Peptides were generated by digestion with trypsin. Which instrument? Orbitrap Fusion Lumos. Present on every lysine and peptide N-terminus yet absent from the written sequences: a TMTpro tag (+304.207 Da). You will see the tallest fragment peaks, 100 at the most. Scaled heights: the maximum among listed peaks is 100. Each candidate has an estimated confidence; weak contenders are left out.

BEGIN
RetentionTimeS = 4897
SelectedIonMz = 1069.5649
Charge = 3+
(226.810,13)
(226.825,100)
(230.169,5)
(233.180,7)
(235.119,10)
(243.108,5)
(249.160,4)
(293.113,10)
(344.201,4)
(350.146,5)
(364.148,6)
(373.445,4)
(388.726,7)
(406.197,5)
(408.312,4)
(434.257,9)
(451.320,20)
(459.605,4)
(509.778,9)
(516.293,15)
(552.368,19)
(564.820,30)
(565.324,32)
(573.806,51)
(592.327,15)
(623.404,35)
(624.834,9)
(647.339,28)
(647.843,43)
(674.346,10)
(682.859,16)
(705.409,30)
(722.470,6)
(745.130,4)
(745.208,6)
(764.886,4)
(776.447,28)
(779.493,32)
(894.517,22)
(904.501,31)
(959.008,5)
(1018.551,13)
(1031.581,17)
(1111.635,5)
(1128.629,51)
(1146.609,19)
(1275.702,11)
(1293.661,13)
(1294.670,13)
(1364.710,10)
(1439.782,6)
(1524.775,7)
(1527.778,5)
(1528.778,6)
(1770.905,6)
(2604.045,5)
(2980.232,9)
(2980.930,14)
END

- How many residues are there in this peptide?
  23 residues in total.

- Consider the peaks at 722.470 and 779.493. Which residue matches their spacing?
  Between the peaks lies a gap of 57.023, matching glycine (G), for which the residue mass is 57.021.

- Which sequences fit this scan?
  {"EGTLAQNQFAYELYFPHNGVATK": "99%"}

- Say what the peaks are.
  {"451.32": "y1", "552.37": "y2", "623.40": "y3", "722.47": "y4", "779.49": "y5", "434.26": "b1", "592.33": "b3", "705.41": "b4", "776.45": "b5", "904.50": "b6", "1018.55": "b7", "1146.61": "b8", "1364.71": "b10", "1527.78": "b11", "364.15": "internal-AYE", "406.20": "internal-YEL", "1528.78": "b11 M+1"}

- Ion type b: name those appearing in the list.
  b1, b3, b4, b5, b6, b7, b8, b10 and b11.

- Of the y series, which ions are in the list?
  y1, y2, y3, y4 and y5.